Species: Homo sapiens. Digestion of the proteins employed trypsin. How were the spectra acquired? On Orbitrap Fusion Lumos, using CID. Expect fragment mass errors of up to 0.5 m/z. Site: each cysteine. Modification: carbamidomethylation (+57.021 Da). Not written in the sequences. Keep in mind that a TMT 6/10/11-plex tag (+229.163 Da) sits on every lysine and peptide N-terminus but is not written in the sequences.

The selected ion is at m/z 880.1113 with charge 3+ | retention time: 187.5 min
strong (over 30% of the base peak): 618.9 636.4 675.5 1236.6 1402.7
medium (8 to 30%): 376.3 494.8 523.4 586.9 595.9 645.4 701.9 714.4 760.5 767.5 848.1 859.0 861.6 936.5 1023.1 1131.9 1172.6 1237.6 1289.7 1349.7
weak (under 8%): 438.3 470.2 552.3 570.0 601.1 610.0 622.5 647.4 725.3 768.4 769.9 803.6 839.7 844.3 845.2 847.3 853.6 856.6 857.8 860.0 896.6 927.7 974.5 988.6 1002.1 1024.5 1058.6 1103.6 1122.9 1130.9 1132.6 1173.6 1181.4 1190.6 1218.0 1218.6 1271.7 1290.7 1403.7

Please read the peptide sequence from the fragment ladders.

The precursor appears at m/z 880.1113 with charge 3+; its neutral mass is 2637.312 Da.

The y series goes from the C-terminus, and its starting value is water plus a proton (19.018):
y1 376.3: +357.3 = K(+229.16)
y2 523.4: +147.1 = a gap consistent with F, or M(+15.99)
y3 636.4: +113.0 = L/I
y4 767.5: +131.1 = M
y5 896.6: +129.1 = E
y6 1024.5: +127.9 = Q
y8 1236.6: +212.1 = a gap that could be D + P, or L/I + V
y9 1349.7: +113.1 = L/I
Last y -> MH+ (whole peptide): 1288.6 = a gap, not read here

In the b series, reading runs from the N-terminus and begins at a proton (1.007):
b(n) 647.4: +646.4 = a gap, not read here
b(n) 760.5: +113.1 = L/I
b(n) 988.6: +228.1 = a gap that could be D + L/I, or E + V, or M + P, or N + N
b(n) 1103.6: +115.0 = D
b(n) 1190.6: +87.0 = S
b(n) 1289.7: +99.1 = V
b(n) 1402.7: +113.0 = L/I

Sequence with mass gaps: {646.4}L{228.1}DSVL{212.1}QEML{147.1}K. Leu and Ile weigh the same, so both are written L.

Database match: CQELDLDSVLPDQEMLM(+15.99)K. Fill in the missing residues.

646.4 = (+229.16)-C(+57.02)QE (calculated 646.295)
228.1 = DL (calculated 228.111)
212.1 = PD (calculated 212.080)
147.1 = M(+15.99) (calculated 147.035)
Calculated mass 2637.311 Da; observed 2637.312 Da.

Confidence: high, 99%
Matched peaks:
- y8, 1236.6
- y3, 636.4
- y8(2+), 618.9
- b10, 1402.7
- y9(2+), 675.5
- b8-H2O, 1172.6
- b9, 1289.7
- b8(2+), 595.9
- y8 13C, 1237.6
- y9, 1349.7
- b6(2+), 494.8
- y1, 376.3
- b10(2+), 701.9
- y2, 523.4
- b9(2+), 645.4
- y4, 767.5
- b17(2+), 1131.9
- b14(2+), 936.5
- b4, 760.5
- b10 13C, 1403.7
- y8-H2O, 1218.6
- b7, 1103.6
- y5, 896.6
- b6, 988.6
- b8, 1190.6
- b3, 647.4
- b16(2+), 1058.6
- b9-H2O, 1271.7
- y6, 1024.5
- b15(2+), 1002.1
- b9 13C, 1290.7